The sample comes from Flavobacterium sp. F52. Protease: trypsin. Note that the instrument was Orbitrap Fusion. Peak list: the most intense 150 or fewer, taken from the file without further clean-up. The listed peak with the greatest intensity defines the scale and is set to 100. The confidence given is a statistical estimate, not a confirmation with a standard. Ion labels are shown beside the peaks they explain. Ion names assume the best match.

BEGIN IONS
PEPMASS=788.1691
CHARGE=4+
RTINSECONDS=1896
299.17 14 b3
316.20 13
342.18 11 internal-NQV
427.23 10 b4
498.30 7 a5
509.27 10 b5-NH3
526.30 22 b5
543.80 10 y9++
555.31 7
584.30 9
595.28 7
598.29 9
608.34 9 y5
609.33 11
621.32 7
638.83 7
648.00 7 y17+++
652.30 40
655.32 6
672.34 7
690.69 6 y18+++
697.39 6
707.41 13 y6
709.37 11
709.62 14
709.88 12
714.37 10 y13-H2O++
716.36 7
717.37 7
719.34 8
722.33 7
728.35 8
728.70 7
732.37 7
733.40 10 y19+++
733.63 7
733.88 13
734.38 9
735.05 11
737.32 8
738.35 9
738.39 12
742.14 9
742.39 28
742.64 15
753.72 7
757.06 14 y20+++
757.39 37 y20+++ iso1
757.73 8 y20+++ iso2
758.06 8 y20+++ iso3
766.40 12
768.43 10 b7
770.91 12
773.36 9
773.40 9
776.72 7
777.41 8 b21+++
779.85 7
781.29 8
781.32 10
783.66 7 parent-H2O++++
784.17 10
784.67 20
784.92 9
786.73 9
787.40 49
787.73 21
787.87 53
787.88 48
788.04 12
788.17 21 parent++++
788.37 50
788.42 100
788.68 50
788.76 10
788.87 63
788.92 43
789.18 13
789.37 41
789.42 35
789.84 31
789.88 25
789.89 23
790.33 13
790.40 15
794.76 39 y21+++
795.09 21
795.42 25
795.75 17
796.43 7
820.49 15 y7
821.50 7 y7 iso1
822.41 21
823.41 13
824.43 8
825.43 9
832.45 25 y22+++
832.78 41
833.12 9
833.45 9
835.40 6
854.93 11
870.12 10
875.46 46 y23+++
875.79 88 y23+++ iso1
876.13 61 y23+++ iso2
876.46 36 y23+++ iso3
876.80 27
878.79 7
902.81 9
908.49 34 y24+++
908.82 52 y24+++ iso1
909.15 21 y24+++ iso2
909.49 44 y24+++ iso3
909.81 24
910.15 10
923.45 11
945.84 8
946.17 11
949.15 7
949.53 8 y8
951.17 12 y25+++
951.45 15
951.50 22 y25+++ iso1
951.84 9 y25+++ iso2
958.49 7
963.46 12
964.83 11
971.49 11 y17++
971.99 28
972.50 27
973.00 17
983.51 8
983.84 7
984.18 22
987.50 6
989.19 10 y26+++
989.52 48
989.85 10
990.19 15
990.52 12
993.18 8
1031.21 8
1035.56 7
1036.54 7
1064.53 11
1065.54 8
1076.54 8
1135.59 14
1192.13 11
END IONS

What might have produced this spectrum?
ALNQVEIIAQKPHYVGSTNHELVANYLK
ID confidence: 99%
Likely also present: YGEYLEGIGGAEYR [z=2] - y5 595.28, y6 652.30, y8 822.41, y9 951.45, y10 1064.53